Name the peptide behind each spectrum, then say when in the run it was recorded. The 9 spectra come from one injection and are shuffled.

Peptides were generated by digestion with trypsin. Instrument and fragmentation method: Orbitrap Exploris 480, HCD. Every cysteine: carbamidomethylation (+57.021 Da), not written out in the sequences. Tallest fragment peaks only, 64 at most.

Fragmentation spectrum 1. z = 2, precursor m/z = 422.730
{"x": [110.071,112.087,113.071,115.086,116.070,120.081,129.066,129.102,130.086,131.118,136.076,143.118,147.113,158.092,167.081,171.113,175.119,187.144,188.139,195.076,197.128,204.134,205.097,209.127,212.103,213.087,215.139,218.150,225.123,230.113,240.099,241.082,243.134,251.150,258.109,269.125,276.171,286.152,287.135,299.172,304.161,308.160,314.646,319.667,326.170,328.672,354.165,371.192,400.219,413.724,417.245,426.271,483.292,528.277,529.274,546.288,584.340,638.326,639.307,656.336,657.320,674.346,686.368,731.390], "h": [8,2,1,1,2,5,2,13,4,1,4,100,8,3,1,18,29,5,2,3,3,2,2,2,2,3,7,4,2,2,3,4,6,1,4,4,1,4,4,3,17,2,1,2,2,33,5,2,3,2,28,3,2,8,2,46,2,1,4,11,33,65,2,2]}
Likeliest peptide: GLQELER 0.95
Annotated peaks: y1 at 175.119 | y2 at 304.161 | y3 at 417.245 | y4 at 546.288 | y5 at 674.346 | b2 at 171.113 | b3 at 299.172 | y1-17 at 158.092 | y2-18 at 286.152 | y2-17 at 287.135 | y3-17 at 400.219 | y4-18 at 528.277 | y5-18 at 656.336 | y5-17 at 657.320 | y5-18(2+) at 328.672 | a2 at 143.118 | precursor-18(2+) at 413.724 | int EL-28 at 215.139 | int EL-18 at 225.123 | int QE-28 at 230.113 | int QE-18 at 240.099 | int EL at 243.134 | int QE at 258.109 | int LQE at 371.192 | immonium R-17 at 112.087
RT: 44.5 min

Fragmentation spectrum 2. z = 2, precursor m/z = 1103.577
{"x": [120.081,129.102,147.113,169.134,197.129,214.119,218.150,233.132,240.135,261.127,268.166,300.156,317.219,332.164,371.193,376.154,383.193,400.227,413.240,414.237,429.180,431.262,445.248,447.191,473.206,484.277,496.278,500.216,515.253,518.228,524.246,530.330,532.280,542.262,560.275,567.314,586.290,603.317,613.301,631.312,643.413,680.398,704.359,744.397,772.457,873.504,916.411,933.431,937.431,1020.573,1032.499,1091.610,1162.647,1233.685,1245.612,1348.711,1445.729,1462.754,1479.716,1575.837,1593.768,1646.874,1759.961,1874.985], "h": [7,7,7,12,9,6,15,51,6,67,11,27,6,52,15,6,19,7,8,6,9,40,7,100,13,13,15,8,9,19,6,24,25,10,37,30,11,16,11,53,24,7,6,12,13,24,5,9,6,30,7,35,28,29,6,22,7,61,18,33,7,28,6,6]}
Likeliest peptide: M[Oxidation]LADLAINDAAAFTELVNVAK 0.99
Annotated peaks: y1 at 147.113 | y2 at 218.150 | y3 at 317.219 | y4 at 431.262 | y5 at 530.330 | y6 at 643.413 | y7 at 772.457 | y8 at 873.504 | y9 at 1020.573 | y10 at 1091.610 | y11 at 1162.647 | y12 at 1233.685 | y13 at 1348.711 | y14 at 1462.754 | y15 at 1575.837 | y16 at 1646.874 | y17 at 1759.961 | y18 at 1874.985 | b2 at 261.127 | b3 at 332.164 | b4 at 447.191 | b5 at 560.275 | b6 at 631.312 | b7 at 744.397 | y1-18 at 129.102 | y4-17 at 414.237 | y14-17 at 1445.729 | b2-64 at 197.129 | b3-64 at 268.166 | b4-64 at 383.193 | b4-18 at 429.180 | b5-64 at 496.278 | b5-18 at 542.262 | b6-64 at 567.314 | b6-18 at 613.301 | b7-64 at 680.398 | a2 at 233.132 | a5 at 532.280 | a6 at 603.317 | int VN at 214.119 | int LAD at 300.156 | int ADLA at 371.193 | int LADL at 413.240 | immonium F at 120.081
RT: 76.3 min

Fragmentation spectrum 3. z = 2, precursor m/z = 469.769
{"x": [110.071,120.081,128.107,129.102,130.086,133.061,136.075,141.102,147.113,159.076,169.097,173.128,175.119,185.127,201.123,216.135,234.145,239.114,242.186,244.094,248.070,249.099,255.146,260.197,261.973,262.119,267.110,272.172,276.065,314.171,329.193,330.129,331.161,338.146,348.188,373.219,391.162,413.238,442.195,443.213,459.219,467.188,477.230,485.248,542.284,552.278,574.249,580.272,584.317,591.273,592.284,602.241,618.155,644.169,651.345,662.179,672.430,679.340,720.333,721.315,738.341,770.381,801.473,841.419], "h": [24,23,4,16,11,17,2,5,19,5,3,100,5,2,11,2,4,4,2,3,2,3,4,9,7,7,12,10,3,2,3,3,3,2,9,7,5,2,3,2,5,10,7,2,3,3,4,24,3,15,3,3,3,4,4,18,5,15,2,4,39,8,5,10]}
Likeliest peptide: HEAELVLK 0.99
Annotated peaks: y1 at 147.113 | y2 at 260.197 | y6 at 672.430 | y7 at 801.473 | b2 at 267.110 | b3 at 338.146 | b4 at 467.188 | b5 at 580.272 | b6 at 679.340 | y1-18 at 129.102 | y1-17 at 130.086 | y2-18 at 242.186 | b2-18 at 249.099 | a2 at 239.114 | a5 at 552.278 | a6 at 651.345 | int AEL at 314.171 | int EAE at 330.129 | int AELV at 413.238 | int EAEL at 443.213 | immonium H at 110.071
Likely interfering peptide: SIFNENSK [z=2] - b2 at 201.123 | y2 at 234.145 | y3 at 348.188 | y4 at 477.230 | y5 at 591.273 | y6 at 738.341
RT: 43.7 min

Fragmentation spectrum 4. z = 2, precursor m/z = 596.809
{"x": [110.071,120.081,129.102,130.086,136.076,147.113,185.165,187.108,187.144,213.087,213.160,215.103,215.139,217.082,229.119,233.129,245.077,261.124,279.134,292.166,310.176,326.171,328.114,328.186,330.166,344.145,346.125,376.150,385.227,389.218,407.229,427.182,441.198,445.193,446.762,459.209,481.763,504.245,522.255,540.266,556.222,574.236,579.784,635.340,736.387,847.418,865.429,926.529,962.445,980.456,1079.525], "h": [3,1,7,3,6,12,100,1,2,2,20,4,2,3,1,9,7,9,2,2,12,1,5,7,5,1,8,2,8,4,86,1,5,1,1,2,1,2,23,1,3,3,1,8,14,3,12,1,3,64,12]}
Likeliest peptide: LVDETIDPYK 0.99
Annotated peaks: y1 at 147.113 | y2 at 310.176 | y3 at 407.229 | y4 at 522.255 | y5 at 635.340 | y6 at 736.387 | y7 at 865.429 | y8 at 980.456 | y9 at 1079.525 | y9(2+) at 540.266 | b2 at 213.160 | b3 at 328.186 | y1-18 at 129.102 | y1-17 at 130.086 | y2-18 at 292.166 | y3-18 at 389.218 | y4-18 at 504.245 | y7-18 at 847.418 | y8-18 at 962.445 | a2 at 185.165 | int VD-28 at 187.108 | int TI-28 at 187.144 | int DP at 213.087 | int VD at 215.103 | int TI at 215.139 | int DE-28 at 217.082 | int ID at 229.119 | int PY-28 at 233.129 | int DE at 245.077 | int PY at 261.124 | int IDP at 326.171 | int DET-18 at 328.114 | int TID at 330.166 | int VDE at 344.145 | int DET at 346.125 | int DPY at 376.150 | int VDET at 445.193 | int DETI at 459.209 | immonium Y at 136.076
RT: 52.4 min

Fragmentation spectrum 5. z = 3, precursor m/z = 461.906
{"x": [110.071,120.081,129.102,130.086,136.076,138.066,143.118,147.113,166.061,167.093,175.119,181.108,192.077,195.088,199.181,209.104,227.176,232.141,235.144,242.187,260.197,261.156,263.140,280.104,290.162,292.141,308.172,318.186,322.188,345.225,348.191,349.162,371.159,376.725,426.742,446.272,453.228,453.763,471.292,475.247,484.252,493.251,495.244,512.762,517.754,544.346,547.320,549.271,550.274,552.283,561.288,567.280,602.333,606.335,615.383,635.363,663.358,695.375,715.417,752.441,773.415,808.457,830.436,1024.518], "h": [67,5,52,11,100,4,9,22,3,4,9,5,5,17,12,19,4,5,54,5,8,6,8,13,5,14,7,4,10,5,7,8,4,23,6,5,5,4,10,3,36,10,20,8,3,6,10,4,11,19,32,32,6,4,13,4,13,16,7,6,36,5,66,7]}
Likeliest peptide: VYPGHGPETTIGR 0.99
Annotated peaks: y1 at 175.119 | y2 at 232.141 | y3 at 345.225 | y4 at 446.272 | y5 at 547.320 | y7 at 773.415 | y8 at 830.436 | y9(2+) at 484.252 | y10 at 1024.518 | y10(2+) at 512.762 | y11(2+) at 561.288 | b2 at 263.140 | y9-18(2+) at 475.247 | y11-18(2+) at 552.283 | a2 at 235.144 | int GH-28 at 167.093 | int GH at 195.088 | int PGH at 292.141 | int PGHG at 349.162 | immonium H at 110.071 | immonium Y at 136.076
Likely interfering peptide: AHLMPINK [z=2] - y1 at 147.113 | b2 at 209.104 | y2 at 261.156 | b3 at 322.188 | b4 at 453.228 | y4 at 471.292 | y5 at 602.333 | y6 at 715.417
RT: 42.1 min

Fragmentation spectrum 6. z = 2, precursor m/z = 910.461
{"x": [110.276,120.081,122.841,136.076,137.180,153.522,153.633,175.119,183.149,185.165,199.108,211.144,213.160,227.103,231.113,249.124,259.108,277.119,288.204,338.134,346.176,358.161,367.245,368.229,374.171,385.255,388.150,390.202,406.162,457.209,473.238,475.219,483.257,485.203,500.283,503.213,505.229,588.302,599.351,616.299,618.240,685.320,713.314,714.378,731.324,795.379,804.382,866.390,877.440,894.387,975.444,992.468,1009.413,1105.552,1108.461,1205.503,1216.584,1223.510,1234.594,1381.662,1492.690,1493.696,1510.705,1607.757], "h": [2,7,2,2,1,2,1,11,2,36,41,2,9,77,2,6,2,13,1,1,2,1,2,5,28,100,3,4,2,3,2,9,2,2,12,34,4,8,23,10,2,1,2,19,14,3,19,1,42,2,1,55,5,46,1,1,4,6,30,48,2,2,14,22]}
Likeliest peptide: VIPEFELDYDVDPIR 0.99
Annotated peaks: y1 at 175.119 | y2 at 288.204 | y3 at 385.255 | y4 at 500.283 | y5 at 599.351 | y6 at 714.378 | y7 at 877.440 | y8 at 992.468 | y9 at 1105.552 | y10 at 1234.594 | y11 at 1381.662 | y12 at 1510.705 | y13 at 1607.757 | y13(2+) at 804.382 | b2 at 213.160 | y3-18 at 367.245 | y3-17 at 368.229 | y4-17 at 483.257 | y8-17 at 975.444 | y10-18 at 1216.584 | y12-18 at 1492.690 | y13-18(2+) at 795.379 | a2 at 185.165 | int IP-28 at 183.149 | int PE-28 at 199.108 | int IP at 211.144 | int PE at 227.103 | int EF-28 at 249.124 | int EF-18 at 259.108 | int EF at 277.119 | int ELD at 358.161 | int PEF at 374.171 | int EFE-18 at 388.150 | int FEL at 390.202 | int EFE at 406.162 | int PEFE at 503.213 | int FELD at 505.229 | int PEFEL at 616.299 | int PEFELD at 731.324 | immonium F at 120.081 | immonium Y at 136.076 | y12-18+i at 1493.696
RT: 71.1 min

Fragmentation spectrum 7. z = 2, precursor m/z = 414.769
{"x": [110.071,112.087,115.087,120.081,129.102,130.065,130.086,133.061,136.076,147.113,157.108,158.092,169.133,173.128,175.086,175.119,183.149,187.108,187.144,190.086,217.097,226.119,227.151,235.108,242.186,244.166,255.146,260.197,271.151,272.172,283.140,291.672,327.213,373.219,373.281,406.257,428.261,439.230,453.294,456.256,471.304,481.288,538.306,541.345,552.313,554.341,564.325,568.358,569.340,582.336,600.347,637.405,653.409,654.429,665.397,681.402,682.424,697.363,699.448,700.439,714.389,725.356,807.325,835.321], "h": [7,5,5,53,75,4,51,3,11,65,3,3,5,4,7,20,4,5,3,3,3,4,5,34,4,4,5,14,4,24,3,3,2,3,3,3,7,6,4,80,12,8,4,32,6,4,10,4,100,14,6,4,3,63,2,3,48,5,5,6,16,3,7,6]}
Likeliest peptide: RLGELLK 0.90
Annotated peaks: y1 at 147.113 | y2 at 260.197 | y3 at 373.281 | b3 at 327.213 | b4 at 456.256 | b5 at 569.340 | b6 at 682.424 | y1-18 at 129.102 | y1-17 at 130.086 | y2-18 at 242.186 | b4-17 at 439.230 | b5-17 at 552.313 | b6-17 at 665.397 | a4 at 428.261 | a5 at 541.345 | a6 at 654.429 | precursor-17(2+) at 406.257 | immonium R-17 at 112.087
RT: 46.1 min

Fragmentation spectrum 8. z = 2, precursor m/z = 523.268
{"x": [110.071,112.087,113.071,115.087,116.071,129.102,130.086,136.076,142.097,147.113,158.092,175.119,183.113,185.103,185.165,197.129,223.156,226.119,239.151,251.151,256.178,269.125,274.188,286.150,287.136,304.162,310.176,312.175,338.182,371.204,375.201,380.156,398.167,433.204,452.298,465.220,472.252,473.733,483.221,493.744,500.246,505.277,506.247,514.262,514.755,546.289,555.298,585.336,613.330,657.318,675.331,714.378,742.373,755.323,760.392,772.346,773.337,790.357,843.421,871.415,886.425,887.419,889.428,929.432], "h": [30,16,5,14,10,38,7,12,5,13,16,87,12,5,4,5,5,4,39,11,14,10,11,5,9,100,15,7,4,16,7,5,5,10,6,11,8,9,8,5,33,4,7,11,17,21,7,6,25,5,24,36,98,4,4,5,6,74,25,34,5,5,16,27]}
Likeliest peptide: VRDEIEER 0.99
Annotated peaks: y1 at 175.119 | y2 at 304.162 | y3 at 433.204 | y4 at 546.289 | y5 at 675.331 | y6 at 790.357 | y7(2+) at 473.733 | b2 at 256.178 | b3 at 371.204 | b4 at 500.246 | b5 at 613.330 | b6 at 742.373 | b7 at 871.415 | y1-17 at 158.092 | y2-18 at 286.150 | y2-17 at 287.136 | y5-18 at 657.318 | y6-18 at 772.346 | y6-17 at 773.337 | y7-17 at 929.432 | y7-17(2+) at 465.220 | b2-17 at 239.151 | b4-17 at 483.221 | a4 at 472.252 | a5 at 585.336 | a6 at 714.378 | a7 at 843.421 | precursor-18(2+) at 514.262 | precursor-17(2+) at 514.755 | immonium R-17 at 112.087
RT: 32.9 min

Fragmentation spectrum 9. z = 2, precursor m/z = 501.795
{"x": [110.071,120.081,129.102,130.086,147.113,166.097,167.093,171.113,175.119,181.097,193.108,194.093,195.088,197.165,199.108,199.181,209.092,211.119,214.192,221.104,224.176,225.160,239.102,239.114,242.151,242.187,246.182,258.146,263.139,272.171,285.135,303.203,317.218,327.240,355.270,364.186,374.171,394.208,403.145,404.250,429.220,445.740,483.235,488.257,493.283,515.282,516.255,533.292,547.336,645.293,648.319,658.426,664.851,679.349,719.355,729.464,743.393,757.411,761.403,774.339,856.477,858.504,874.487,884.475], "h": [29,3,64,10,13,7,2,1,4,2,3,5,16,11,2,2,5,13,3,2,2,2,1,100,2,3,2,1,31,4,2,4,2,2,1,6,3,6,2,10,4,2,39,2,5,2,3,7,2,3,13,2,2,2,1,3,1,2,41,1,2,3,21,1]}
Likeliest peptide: KIIDETGVK 0.99
Annotated peaks: y1 at 147.113 | y2 at 246.182 | y3 at 303.203 | y4 at 404.250 | y5 at 533.292 | y6 at 648.319 | y7 at 761.403 | y8 at 874.487 | b2 at 242.187 | b3 at 355.270 | b7 at 757.411 | b8 at 856.477 | y1-18 at 129.102 | y1-17 at 130.086 | y5-18 at 515.282 | y5-18(2+) at 258.146 | y7-18 at 743.393 | b2-18 at 224.176 | b2-17 at 225.160 | a2 at 214.192 | precursor-17(2+) at 493.283 | int DETG at 403.145
RT: 38.8 min